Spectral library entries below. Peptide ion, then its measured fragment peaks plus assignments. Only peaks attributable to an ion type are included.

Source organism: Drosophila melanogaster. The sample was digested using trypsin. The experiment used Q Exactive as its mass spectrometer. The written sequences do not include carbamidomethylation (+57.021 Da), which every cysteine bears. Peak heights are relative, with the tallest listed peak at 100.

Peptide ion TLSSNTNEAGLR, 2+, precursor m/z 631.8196
101.071	13	internal-AG-CO
129.066	1	internal-AG
175.071	3	internal-SS
175.119	15	y1
187.144	100	a2
201.123	3	internal-LS
215.139	31	b2
216.098	3	internal-NT
242.151	3	internal-AGL
288.202	12	y2
302.171	4	b3
345.224	3	y3
416.267	15	y4
428.713	2	y8-H2O^2
545.305	6	y5
659.345	11	y6
760.395	16	y7
874.435	15	y8
961.477	20	y9
1048.503	89	y10
Chance of being right: 99%

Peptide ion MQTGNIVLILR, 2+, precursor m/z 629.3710
104.053	47	immonium M
175.119	12	y1
243.081	13	b2-NH3
260.107	27	b2
273.120	4	internal-TGN
288.202	7	y2
401.286	8	y3
514.369	18	y4
554.844	7	y10-H2O^2
613.437	35	y5
726.520	15	y6
840.561	6	y7
897.587	39	y8
998.634	100	y9
1109.673	7	y10-NH3
Chance of being right: 99%

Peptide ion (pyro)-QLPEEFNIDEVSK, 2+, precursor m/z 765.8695
101.072	3	immonium Q
102.056	4	immonium E
120.081	24	immonium F
129.103	15	y1-H2O
130.087	7	y1-NH3
147.113	13	y1
187.108	22	internal-VS
199.108	18	internal-PE-CO
227.103	40	internal-PE
228.135	3	internal-NI
234.145	18	y2
259.092	3	internal-EE
322.177	8	b3
333.212	8	y3
356.146	55	internal-PEE
433.216	3	b4-H2O
451.215	4	b4
462.256	7	y4
503.215	8	internal-PEEF
577.281	20	y5
644.810	8	y11-H2O^2
645.301	10	y11-NH3^2
690.365	11	y6
804.414	25	y7
934.456	3	y8-NH3
951.476	45	y8
1080.528	17	y9
1209.557	14	y10
1306.618	100	y11
Chance of being right: 99%

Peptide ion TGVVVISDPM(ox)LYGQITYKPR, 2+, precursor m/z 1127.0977
159.076	3	b2
171.149	3	internal-VV-CO
175.119	3	y1
199.144	4	internal-VV
245.096	3	internal-PM(ox)
256.166	4	internal-GVV
258.145	62	b3
272.172	26	y2
329.219	16	a4
339.203	6	b4-H2O
355.233	4	internal-GVVV
357.214	64	b4
400.266	14	y3
428.286	19	a5
438.270	10	b5-H2O
456.282	65	b5
541.374	3	a6
569.365	17	b6
664.377	6	y5
753.413	4	b8-H2O
771.417	12	b8
777.467	6	y6
949.000	5	y16^2
962.539	21	y8
1095.098	7	p-CH4SO^2
1238.678	6	y10
1418.781	68	y12-CH4SO
1482.780	89	y12
1684.838	19	y14
1797.907	11	y15
2253.190	100	p
Chance of being right: 99%

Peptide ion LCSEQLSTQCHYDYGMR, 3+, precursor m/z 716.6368
101.071	34	immonium Q
110.071	7	immonium H
133.043	12	immonium C(cam)
175.119	12	y1
220.074	7	internal-CS-CO
242.149	10	internal-QL
246.127	34	a2
248.068	9	internal-CS
274.123	57	b2
345.141	20	internal-SEQ
458.224	8	internal-SEQL
526.242	100	y4
606.738	11	y9-NH3^2
641.266	33	y5
665.766	9	y10^2
678.936	18	y16^3
709.286	74	y11^2
765.833	63	y12^2
804.330	42	y6
821.355	56	y13-NH3^2
829.857	17	y13^2
937.894	95	y15^2
941.380	54	y7
1101.415	34	y8
1330.517	34	y10
1417.552	51	y11
1787.738	56	y14
Chance of being right: 99%